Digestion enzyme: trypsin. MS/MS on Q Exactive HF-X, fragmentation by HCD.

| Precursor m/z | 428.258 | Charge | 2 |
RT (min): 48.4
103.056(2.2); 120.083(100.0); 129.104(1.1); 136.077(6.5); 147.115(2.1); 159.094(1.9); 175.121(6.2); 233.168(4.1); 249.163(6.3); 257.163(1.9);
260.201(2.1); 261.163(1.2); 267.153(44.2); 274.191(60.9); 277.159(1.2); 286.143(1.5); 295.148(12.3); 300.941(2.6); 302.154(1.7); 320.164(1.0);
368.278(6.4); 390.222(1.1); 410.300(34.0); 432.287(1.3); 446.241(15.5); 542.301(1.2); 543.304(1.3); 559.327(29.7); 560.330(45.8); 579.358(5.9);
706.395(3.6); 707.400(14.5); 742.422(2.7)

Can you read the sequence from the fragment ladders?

Precursor m/z = 428.258, charge = 2+, neutral mass = 854.501 Da.

y ions, from the C-terminus, starting at water plus a proton (19.018):
y1 147.115: +128.097 = K
y2 260.201: +113.086 = L/I
y4 432.287: +172.086 = tentatively A + T, order unknown
y5 579.358: +147.071 = F
y6 742.422: +163.064 = Y
Remainder from the last y ion to MH+: 113.09 = L/I

Together the steps give LYF<gap 172.086>LK, with each open stretch written as its mass. L is written for L/I.

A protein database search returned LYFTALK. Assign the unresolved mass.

Gap 172.086 -> TA (172.085)
Whole peptide: calculated 854.490 Da, measured 854.501.

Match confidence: 0.98
Identified fragments:
147.115 → y1
260.201 → y2
432.287 → y4
579.358 → y5
742.422 → y6
277.159 → b2
129.104 → y1-H2O
249.163 → a2
302.154 → internal FTA-H2O
320.164 → internal FTA
120.083 → F immonium
136.077 → Y immonium